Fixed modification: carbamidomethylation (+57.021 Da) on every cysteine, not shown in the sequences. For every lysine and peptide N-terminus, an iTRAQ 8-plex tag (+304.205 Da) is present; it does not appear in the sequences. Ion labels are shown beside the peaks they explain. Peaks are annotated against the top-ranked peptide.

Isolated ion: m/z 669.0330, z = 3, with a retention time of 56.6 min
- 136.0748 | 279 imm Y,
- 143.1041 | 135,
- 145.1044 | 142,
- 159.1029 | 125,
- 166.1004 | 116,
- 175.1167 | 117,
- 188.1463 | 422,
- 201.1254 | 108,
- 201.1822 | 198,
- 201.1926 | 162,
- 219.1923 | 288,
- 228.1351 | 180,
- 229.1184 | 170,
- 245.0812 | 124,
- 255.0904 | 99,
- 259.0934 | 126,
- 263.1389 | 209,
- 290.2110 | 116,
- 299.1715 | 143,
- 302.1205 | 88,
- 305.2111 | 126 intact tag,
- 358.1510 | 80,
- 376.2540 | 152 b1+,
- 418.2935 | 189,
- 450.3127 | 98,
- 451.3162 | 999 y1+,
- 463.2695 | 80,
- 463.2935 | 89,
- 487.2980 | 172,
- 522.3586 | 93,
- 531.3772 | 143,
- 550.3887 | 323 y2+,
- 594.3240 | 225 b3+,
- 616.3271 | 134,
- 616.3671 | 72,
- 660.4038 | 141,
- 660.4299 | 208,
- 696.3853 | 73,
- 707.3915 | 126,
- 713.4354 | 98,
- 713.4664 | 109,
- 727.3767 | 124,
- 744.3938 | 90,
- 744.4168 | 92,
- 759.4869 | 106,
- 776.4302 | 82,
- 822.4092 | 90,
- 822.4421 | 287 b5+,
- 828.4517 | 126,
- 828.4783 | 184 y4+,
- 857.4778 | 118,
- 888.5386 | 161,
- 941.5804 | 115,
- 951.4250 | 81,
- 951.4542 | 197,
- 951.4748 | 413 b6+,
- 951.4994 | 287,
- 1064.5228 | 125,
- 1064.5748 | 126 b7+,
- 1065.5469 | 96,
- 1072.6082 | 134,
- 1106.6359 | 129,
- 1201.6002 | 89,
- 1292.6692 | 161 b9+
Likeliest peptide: ASMLDEIIDYVK
Posterior probability: 99%
Mass error: -14.5 ppm | Share of listed intensity explained: 31% | Bonds covered: 9 of 11 | Measured neutral mass: 2004.077 Da | Order not fixed by the main ion series: S2-M3, L4-D5

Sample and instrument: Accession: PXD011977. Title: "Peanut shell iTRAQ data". Sample: Arachis hypogaea. Conditions of this sample: run type: fraction series; material: shell; extract: high-pH reversed-phase peptide fraction; itraq channels: mixed treatment conditions. Proteolytic enzyme: trypsin. Source instrument: TripleTOF 5600.